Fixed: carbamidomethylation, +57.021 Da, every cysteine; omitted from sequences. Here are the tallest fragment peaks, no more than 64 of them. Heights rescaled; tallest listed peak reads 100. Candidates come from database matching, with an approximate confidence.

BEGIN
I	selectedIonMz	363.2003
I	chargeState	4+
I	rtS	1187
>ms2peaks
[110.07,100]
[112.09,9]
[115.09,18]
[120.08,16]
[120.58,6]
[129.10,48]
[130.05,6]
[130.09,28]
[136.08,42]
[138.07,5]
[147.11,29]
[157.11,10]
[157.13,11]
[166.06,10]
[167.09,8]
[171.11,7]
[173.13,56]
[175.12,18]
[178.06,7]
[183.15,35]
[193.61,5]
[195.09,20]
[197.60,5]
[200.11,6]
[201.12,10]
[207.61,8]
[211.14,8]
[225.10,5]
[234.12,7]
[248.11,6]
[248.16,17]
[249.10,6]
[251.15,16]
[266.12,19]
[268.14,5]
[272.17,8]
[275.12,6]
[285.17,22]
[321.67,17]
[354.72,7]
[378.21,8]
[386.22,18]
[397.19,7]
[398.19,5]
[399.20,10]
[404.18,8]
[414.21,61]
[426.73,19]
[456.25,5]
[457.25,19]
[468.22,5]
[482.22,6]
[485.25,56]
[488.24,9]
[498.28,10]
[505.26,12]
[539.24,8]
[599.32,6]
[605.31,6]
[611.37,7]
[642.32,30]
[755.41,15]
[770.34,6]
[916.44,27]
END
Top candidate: RQEALPLHQETK 0.99
Molecular formula: C62H104N20O20; Calculated mass: 1448.7736 Da; Protein: Kinectin (KTN1, Q86UP2); Location: 190-201; Precursor neutral mass: 1448.772 Da; Order not fixed by the main ion series: R1-Q2, Q9-E10
Peak identities: 110.07: imm. H, 112.09: imm. R-17, 129.10: y1-18, 130.09: y1-17, 147.11: y1, 183.15: int(LP-28), 207.61: b3^2, 211.14: int(LP), 234.12: b4-18^2, 248.16: y2, 251.15: int(LH), 266.12: int(HQ), 268.14: b2-17, 285.17: b2, 321.67: y5^2, 378.21: y6^2, 386.22: a3, 414.21: b3, 426.73: y7^2, 457.25: a4, 468.22: b4-17, 485.25: b4, 505.26: y4, 605.31: int(PLHQE), 642.32: y5, 755.41: y6

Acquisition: The sample was obtained from Homo sapiens. GFP-Trap immunoprecipitation from U2OS lysates, SDS-PAGE, and excision of gel bands. Proteins were reduced with TCEP, alkylated with chloroacetamide and digested with chymotrypsin. Analysed by nanoLC on an Orbitrap Fusion Lumos; phosphosites scored with Mascot/ptmRS. Instrument used: Orbitrap Fusion Lumos. Fragmentation used: HCD.